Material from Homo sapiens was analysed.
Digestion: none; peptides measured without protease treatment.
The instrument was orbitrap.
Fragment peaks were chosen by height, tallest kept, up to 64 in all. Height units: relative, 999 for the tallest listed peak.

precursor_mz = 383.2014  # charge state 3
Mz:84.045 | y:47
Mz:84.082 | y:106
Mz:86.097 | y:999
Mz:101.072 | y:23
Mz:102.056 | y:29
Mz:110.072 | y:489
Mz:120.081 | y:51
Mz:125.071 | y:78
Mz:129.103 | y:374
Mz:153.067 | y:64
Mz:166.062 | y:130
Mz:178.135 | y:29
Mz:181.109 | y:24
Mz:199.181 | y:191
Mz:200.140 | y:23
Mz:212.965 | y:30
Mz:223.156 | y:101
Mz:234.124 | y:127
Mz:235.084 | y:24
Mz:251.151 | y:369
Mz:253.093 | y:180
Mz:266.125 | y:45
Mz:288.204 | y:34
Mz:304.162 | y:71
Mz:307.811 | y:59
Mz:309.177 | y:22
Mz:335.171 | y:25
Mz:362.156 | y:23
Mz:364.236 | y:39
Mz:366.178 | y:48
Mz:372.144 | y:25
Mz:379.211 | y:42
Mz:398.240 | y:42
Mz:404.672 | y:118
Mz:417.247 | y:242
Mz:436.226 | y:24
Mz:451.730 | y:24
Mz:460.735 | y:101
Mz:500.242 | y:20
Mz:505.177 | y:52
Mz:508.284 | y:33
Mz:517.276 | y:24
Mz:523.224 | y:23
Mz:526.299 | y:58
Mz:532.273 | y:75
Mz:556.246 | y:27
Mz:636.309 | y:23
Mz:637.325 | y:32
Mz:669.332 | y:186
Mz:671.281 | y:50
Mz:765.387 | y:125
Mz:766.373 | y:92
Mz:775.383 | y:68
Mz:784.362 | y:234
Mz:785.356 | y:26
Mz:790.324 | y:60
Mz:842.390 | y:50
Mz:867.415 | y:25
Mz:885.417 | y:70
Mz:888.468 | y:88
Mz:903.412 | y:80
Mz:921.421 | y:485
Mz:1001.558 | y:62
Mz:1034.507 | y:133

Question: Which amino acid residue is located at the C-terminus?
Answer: Leucine or isoleucine, written L/I.

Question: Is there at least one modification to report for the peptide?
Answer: No, none.

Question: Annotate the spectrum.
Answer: y_2 288.204, y_3 417.247, y_4 532.273, y_5 669.332, y_5++ 335.171, y_6 784.362, y_7 921.421, y_7+++ 307.811, y_8 1034.507, b_3 364.236, b_6++ 366.178, y_7-H2O 903.412, b_7-H2O 842.390, b_8-NH3++ 500.242, a_2 199.181, int. LH-CO 223.156, int. LH 251.151, int. HD 253.093, int. HDHD 505.177, imm E-H2O 84.045, imm L/I 86.097, imm E 102.056, imm H 110.072

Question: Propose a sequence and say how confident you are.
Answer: LLHDHDERL
Confidence in the match: high